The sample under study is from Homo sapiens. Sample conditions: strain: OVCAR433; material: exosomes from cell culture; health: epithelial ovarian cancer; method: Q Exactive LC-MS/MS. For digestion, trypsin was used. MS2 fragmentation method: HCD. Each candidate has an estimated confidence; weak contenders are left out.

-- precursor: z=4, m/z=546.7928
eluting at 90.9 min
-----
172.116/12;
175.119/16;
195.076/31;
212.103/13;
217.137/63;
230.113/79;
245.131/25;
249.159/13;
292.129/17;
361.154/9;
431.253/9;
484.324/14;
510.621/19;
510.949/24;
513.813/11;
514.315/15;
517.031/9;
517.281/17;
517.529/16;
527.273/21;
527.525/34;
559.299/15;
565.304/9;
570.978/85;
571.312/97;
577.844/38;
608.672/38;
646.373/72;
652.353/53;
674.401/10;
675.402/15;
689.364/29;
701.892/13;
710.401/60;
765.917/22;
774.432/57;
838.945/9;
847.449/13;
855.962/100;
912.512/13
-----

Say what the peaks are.
y1 175.12 | b2-H2O 212.10 | int MI-CO 217.14 | b2 230.11 | int MI 245.13 | int YQ 292.13 | b3 361.15 | y10(3+) 431.25 | y4 484.32 | y8(2+) 513.81 | y13(3+) 570.98 | y13(3+) M+1 571.31 | y9(2+) 577.84 | y14(3+) 608.67 | y10(2+) 646.37 | y15(3+) 652.35 | y11-NH3(2+) 701.89 | y11(2+) 710.40 | y12-NH3(2+) 765.92 | y12(2+) 774.43 | y13-NH3(2+) 847.45 | y13(2+) 855.96 | y14(2+) 912.51

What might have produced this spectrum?
TQMIYQQHQSWLRPVLR (confidence 0.99)

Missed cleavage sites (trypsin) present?
No site was missed.